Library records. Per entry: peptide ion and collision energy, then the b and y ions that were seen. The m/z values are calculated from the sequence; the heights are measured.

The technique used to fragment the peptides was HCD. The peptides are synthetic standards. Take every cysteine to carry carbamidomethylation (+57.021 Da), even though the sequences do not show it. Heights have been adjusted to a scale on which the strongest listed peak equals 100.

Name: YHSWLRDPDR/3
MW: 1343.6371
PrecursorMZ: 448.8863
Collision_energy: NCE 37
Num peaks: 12
175.119 85 y1
194.103 2 y3++
290.146 2 y2
301.130 28 b2
386.209 4 y6++
387.199 100 y3
479.249 7 y7++
502.226 3 y4
522.765 32 y8++
528.257 6 b8++
591.294 3 y9++
658.327 37 y5

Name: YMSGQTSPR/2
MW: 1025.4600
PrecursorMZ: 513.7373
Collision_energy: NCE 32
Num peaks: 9
175.119 3 y1
272.172 5 y2
295.111 9 b2
359.204 4 y3
460.251 10 y4
588.310 2 y5
645.331 16 y6
732.363 100 y7
863.404 14 y8

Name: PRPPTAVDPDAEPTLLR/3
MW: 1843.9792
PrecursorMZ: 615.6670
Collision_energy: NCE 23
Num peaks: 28
175.119 2 y1
254.161 11 b2
288.203 2 y2
300.197 24 y5++
310.679 5 b6++
360.214 8 b7++
417.727 75 b8++
466.253 4 b9++
502.335 1 y4
506.277 100 y9++
523.767 19 b10++
549.314 3 b5
559.285 18 b11++
563.791 20 y10++
599.388 66 y5
620.352 15 b6
623.807 45 b12++
719.420 22 b7
728.430 17 y6
796.420 7 y15++
799.467 16 y7
834.447 66 b8
914.494 9 y8
1011.547 37 y9
1046.526 4 b10
1117.564 3 b11
1126.574 7 y10
1246.606 7 b12

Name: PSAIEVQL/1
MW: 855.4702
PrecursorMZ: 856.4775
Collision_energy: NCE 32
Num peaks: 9
185.092 14 b2
256.129 85 b3
260.160 12 y2
359.229 3 y3
369.213 51 b4
488.271 3 y4
498.256 100 b5
597.324 43 b6
725.383 12 b7